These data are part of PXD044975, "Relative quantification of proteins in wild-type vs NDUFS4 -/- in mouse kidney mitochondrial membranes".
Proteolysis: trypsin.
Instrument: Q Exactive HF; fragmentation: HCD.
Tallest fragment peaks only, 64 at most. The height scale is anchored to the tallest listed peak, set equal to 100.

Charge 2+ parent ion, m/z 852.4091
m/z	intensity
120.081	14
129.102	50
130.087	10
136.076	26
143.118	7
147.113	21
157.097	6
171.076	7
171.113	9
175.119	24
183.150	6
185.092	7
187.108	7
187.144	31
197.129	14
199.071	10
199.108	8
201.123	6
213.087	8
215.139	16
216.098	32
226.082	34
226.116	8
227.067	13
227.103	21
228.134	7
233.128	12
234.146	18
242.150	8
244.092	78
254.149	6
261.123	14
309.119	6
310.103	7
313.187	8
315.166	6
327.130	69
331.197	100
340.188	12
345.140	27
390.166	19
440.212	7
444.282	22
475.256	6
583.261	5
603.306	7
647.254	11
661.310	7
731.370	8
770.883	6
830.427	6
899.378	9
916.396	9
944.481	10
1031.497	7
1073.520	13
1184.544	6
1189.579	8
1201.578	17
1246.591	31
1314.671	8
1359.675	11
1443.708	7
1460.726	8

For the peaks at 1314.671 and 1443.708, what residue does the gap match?
Observed difference: 129.037. Matching residue: glutamate (E). Residue mass: 129.043.

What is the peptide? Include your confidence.
YPEIQENVQAEIDR
Reliability: 0.90

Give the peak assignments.
136.08 (imm Y) | 175.12 (y1) | 233.13 (a2) | 261.12 (b2) | 390.17 (b3) | 603.31 (y5) | 731.37 (y6) | 770.88 (y13 2+) | 830.43 (y7) | 944.48 (y8) | 1073.52 (y9) | 1184.54 (y10-NH3) | 1201.58 (y10) | 1314.67 (y11) | 1443.71 (y12)

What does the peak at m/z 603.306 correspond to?
m/z 603.306 is due to y5, that is, the last 5 residues (AEIDR), charge 1+.

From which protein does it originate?
Cytochrome P450 2J5 (Cyp2j5, O54749), residues 329 to 342.